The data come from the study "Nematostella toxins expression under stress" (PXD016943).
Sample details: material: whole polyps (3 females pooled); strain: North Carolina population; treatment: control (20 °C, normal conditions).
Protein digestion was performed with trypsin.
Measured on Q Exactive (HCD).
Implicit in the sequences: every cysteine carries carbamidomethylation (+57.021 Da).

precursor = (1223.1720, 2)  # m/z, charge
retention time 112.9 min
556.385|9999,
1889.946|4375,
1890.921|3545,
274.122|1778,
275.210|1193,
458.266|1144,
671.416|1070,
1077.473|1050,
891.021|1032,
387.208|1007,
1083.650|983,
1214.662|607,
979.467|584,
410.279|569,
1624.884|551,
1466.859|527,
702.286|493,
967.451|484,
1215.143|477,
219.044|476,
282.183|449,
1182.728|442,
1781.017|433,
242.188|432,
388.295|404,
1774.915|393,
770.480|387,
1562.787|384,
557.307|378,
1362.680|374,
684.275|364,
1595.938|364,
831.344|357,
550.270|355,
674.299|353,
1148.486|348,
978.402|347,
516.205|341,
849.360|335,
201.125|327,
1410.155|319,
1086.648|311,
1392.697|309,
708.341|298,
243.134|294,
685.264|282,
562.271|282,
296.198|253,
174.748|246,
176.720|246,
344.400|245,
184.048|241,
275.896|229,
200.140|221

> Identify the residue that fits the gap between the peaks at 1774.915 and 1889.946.
The two peaks differ by 115.031; this matches aspartate (D), residue mass 115.027.

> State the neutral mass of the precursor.
Subtract 1.00728 from the m/z and multiply the result by 2: 2444.329 Da.

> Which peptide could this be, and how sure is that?
#1 LCLYDGKEGNLVAEIVDPALKK, almost certain

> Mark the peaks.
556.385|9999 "y5",
1889.946|4375 "b17",
1890.921|3545 "unknown",
274.122|1778 "b2",
275.210|1193 "y2",
458.266|1144 "unknown",
671.416|1070 "y6",
1077.473|1050 "unknown",
891.021|1032 "y17++",
387.208|1007 "b3",
1083.650|983 "y10",
1214.662|607 "parent-NH3++",
979.467|584 "b8",
410.279|569 "internal PALK",
1624.884|551 "unknown",
1466.859|527 "y14",
702.286|493 "unknown",
967.451|484 "unknown",
1215.143|477 "unknown",
219.044|476 "unknown",
282.183|449 "internal PAL",
1182.728|442 "y11",
1781.017|433 "y17",
242.188|432 "internal LK",
388.295|404 "y3",
1774.915|393 "b16",
770.480|387 "y7",
1562.787|384 "b14",
557.307|378 "unknown",
1362.680|374 "b12",
684.275|364 "unknown",
1595.938|364 "y15",
831.344|357 "unknown",
550.270|355 "b4",
674.299|353 "unknown",
1148.486|348 "unknown",
978.402|347 "unknown",
516.205|341 "unknown",
849.360|335 "unknown",
201.125|327 "unknown",
1410.155|319 "unknown",
1086.648|311 "unknown",
1392.697|309 "unknown",
708.341|298 "unknown",
243.134|294 "internal EI",
685.264|282 "unknown",
562.271|282 "unknown",
296.198|253 "unknown",
174.748|246 "unknown",
176.720|246 "unknown",
344.400|245 "unknown",
184.048|241 "unknown",
275.896|229 "unknown",
200.140|221 "unknown"